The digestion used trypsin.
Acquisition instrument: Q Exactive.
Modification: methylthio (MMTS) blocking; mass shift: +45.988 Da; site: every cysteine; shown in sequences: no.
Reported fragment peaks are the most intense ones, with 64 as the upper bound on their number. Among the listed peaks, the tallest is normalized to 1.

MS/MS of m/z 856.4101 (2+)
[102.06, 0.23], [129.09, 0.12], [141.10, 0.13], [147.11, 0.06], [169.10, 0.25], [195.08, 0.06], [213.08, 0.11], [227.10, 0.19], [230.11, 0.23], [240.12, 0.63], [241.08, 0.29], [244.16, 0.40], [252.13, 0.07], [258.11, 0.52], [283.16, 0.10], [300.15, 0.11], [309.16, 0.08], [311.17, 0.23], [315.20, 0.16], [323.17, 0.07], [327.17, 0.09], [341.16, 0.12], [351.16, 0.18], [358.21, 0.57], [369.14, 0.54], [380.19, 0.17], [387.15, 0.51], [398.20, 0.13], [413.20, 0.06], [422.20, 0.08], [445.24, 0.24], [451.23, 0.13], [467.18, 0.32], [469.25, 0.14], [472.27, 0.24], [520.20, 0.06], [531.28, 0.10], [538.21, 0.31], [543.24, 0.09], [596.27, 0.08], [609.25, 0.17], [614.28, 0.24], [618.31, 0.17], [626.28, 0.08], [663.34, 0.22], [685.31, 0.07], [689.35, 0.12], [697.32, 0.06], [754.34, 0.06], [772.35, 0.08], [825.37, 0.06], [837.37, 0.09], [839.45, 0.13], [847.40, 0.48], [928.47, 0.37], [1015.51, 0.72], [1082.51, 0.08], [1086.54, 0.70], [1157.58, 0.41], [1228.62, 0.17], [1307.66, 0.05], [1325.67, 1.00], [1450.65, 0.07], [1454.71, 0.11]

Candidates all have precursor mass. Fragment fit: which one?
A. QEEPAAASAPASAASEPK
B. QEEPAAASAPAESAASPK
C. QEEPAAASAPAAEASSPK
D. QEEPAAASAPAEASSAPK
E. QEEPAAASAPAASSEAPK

Candidate E.

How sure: 99%
Interpreted peaks: {"102.06": "imm. E", "141.10": "internal-PA-28", "147.11": "y1", "169.10": "internal-PA", "227.10": "internal-EP", "230.11": "a2", "244.16": "y2", "258.11": "b2", "311.17": "internal-PAAA", "315.20": "y3", "327.17": "internal-ASAP", "369.14": "b3-18", "387.15": "b3", "398.20": "internal-PAAAS", "467.18": "b4-17", "531.28": "y5", "538.21": "b5-17", "543.24": "internal-PAASSE", "609.25": "b6-17", "618.31": "y6", "626.28": "b6", "663.34": "y15^2", "689.35": "y7", "697.32": "b7", "837.37": "b9-18", "847.40": "parent-18^2", "928.47": "y10", "1015.51": "y11", "1086.54": "y12", "1157.58": "y13", "1228.62": "y14", "1307.66": "y15-18", "1325.67": "y15", "1450.65": "b16-18", "1454.71": "y16"}